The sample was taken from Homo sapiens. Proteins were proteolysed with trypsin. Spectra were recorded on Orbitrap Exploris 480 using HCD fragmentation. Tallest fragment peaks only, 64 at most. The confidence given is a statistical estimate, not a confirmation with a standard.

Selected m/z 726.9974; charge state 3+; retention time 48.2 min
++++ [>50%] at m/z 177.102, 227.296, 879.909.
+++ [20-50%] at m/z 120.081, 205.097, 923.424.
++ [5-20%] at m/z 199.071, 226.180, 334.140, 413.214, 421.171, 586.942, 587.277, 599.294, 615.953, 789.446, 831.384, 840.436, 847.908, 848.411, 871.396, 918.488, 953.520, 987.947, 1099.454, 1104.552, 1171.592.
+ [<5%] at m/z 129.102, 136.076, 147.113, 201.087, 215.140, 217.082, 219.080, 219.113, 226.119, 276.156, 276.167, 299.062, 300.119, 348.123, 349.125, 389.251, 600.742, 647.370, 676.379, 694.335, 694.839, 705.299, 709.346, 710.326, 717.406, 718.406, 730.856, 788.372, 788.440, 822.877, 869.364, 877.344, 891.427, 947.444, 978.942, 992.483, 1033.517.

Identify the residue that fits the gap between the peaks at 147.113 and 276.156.
The gap comes to 129.043. The residue that fits is glutamate (E), residue mass 129.043.

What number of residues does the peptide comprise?
Residues: 19.

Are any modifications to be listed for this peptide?
Yes, the following: oxidation on M12.

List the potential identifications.
GFESPSDNSSAM(ox)LLQWHEK
Match probability: 99%
Could also be: none in contention

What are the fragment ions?
y1 at 147.113; y2 at 276.156; y3 at 413.214; y4 at 599.294; y6 at 840.436; y7 at 953.520; y9 at 1171.592; y14 2+ at 831.384; y15 2+ at 879.909; y16 2+ at 923.424; y16 3+ at 615.953; y17 2+ at 987.947; b2 at 205.097; b3 at 334.140; b4 at 421.171; y1-H2O at 129.102; y5-H2O at 709.346; y5-NH3 at 710.326; y14-NH3 2+ at 822.877; y15-CH4SO 2+ at 847.908; y15-NH3 2+ at 871.396; y16-CH4SO 2+ at 891.427; y17-H2O 2+ at 978.942; a2 at 177.102; int ES-H2O at 199.071; int ES at 217.082; int AM(ox) at 219.080; int PSD at 300.119; immonium F at 120.081; y15-CH4SO 2+ 13C at 848.411